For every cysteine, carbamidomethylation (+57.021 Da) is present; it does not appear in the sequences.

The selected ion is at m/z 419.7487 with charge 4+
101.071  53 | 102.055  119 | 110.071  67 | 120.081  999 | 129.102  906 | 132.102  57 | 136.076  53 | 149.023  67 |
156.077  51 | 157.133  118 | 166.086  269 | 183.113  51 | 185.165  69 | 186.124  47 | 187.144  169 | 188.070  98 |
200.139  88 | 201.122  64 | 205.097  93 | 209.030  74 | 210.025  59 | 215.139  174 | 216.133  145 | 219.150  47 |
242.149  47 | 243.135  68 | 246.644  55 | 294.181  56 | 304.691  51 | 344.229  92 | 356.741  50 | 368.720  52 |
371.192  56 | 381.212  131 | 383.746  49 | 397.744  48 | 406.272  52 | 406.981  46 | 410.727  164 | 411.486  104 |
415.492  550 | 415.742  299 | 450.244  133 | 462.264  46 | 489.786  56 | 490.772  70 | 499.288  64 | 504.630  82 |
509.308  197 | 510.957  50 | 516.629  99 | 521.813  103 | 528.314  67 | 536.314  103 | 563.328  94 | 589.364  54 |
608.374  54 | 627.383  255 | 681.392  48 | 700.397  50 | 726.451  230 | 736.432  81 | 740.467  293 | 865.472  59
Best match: KAKLQELEGAVKSKF (prob. 99%)
Modified residues: none
Chemical formula: C76H130N20O22
Matched intensity: 46%
Bond coverage: 11 of 14
Source protein: Myosin-10 (MYH10, P35580)
Residues: 1798-1812
Neutral mass: 1674.966 Da
Residues whose order the peaks leave open: K3-E6
Peak assignments:
| m/z | ion |
|---|---|
| 101.071 | Q immonium |
| 102.055 | E immonium |
| 120.081 | F immonium |
| 166.086 | y(1) |
| 183.113 | b(2)-NH3 |
| 200.139 | b(2) |
| 246.644 | y(4)-NH3++ |
| 294.181 | y(2) |
| 304.691 | y(5)++ |
| 344.229 | KSK internal |
| 368.720 | y(7)++ |
| 371.192 | LQE internal |
| 381.212 | y(3) |
| 397.744 | b(7)-NH3++ |
| 415.492 | prec-NH3++++ |
| 415.742 | prec-NH3++++ iso1 |
| 462.264 | b(8)-NH3++ |
| 489.786 | y(9)++ |
| 490.772 | b(9)-NH3++ |
| 499.288 | b(9)++ |
| 509.308 | y(4) |
| 516.629 | y(14)+++ |
| 608.374 | y(5) |
| 681.392 | b(6)-NH3 |
| 736.432 | y(7) |
| 865.472 | y(8) |

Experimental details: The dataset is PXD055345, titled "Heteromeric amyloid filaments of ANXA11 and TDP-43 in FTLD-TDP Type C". The sample comes from Homo sapiens. Recorded for this sample: material: prefrontal cortex, sarkosyl-insoluble filament extract; clinical group: FTLD-TDP type C; extract: sarkosyl-insoluble, chymotrypsin digest; fraction: 4. Proteolysis was carried out with chymotrypsin. Fragment spectra were generated by HCD and measured on Q Exactive Plus.